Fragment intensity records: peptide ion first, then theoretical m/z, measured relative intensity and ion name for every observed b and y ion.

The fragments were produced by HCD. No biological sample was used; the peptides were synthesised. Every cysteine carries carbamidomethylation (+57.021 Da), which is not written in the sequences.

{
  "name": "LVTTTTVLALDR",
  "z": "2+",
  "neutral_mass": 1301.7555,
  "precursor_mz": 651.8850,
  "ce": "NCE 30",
  "peaks": {"175.119": [13, "y1+"],"213.160": [57, "b2+"],"290.146": [6, "y2+"],"314.207": [15, "b3+"],"403.230": [10, "y3+"],"415.255": [4, "b4+"],"474.267": [26, "y4+"],"516.303": [1, "b5+"],"587.351": [46, "y5+"],"617.350": [1, "b6+"],"686.420": [29, "y6+"],"787.467": [49, "y7+"],"888.515": [45, "y8+"],"989.563": [34, "y9+"],"1090.610": [100, "y10+"],"1189.679": [4, "y11+"]}
}

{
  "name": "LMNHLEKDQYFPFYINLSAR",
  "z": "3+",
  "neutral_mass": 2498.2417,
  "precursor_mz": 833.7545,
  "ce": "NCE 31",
  "peaks": {"175.119": [5, "y1+"],"245.132": [14, "b2+"],"333.188": [3, "y3+"],"359.175": [2, "b3+"],"446.272": [4, "y4+"],"491.245": [2, "b8++"],"496.234": [7, "b4+"],"540.795": [22, "y9++"],"555.274": [3, "b9++"],"560.315": [14, "y5+"],"609.318": [9, "b5+"],"636.806": [7, "b10++"],"673.399": [20, "y6+"],"710.340": [6, "b11++"],"738.360": [16, "b6+"],"758.866": [3, "b12++"],"832.401": [1, "b13++"],"836.462": [30, "y7+"],"866.455": [1, "b7+"],"981.482": [4, "b8+"],"983.531": [21, "y8+"],"1080.584": [100, "y9+"],"1109.541": [5, "b9+"],"1227.652": [12, "y10+"],"1272.604": [5, "b10+"],"1419.673": [6, "b11+"]}
}

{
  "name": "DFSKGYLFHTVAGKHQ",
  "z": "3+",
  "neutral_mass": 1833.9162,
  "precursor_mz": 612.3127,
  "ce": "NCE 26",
  "peaks": {"147.076": [71, "y1+"],"263.103": [29, "b2+"],"284.135": [71, "y2+"],"439.236": [43, "y8++"],"469.252": [29, "y4+"],"540.289": [57, "y5+"],"548.267": [71, "b9++"],"598.790": [57, "b10++"],"639.357": [57, "y6+"],"648.325": [14, "b11++"],"679.354": [100, "y12++"],"683.843": [29, "b12++"],"740.405": [86, "y7+"],"743.402": [29, "y13++"],"776.401": [57, "b14++"],"786.918": [71, "y14++"],"844.931": [14, "b15++"],"958.467": [43, "b8+"]}
}